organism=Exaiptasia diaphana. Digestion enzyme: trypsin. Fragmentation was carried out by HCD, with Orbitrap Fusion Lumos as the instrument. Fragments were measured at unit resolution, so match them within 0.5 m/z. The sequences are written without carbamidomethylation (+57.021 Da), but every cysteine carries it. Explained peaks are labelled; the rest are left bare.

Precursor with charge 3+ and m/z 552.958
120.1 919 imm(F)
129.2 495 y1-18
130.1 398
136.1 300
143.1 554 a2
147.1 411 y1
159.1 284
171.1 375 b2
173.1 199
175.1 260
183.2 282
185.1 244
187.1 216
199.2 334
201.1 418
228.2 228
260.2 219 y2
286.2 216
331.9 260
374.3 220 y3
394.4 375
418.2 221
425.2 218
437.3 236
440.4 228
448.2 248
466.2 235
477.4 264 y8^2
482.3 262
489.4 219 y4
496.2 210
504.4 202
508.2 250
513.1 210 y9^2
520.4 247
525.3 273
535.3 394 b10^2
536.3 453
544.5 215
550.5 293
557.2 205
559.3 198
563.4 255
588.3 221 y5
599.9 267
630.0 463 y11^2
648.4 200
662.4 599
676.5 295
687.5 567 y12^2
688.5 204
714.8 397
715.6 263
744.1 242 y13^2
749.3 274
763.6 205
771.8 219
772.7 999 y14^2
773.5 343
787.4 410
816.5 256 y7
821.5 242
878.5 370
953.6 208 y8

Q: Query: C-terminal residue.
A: Residue: lysine (K).

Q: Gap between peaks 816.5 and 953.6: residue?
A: Delta = 137.1; match: histidine (H) (residue mass 137.1).

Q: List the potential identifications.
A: LGLDFSAHDIVDNLK [99%]

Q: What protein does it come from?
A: beta-N-acetylhexosaminidase (A0A913Y0Z2), residues 566 to 580.

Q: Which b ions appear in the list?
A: b2 and b10.

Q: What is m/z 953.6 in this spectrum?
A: m/z 953.6 is labelled y8, which refers to the last 8 residues (HDIVDNLK), charge 1+.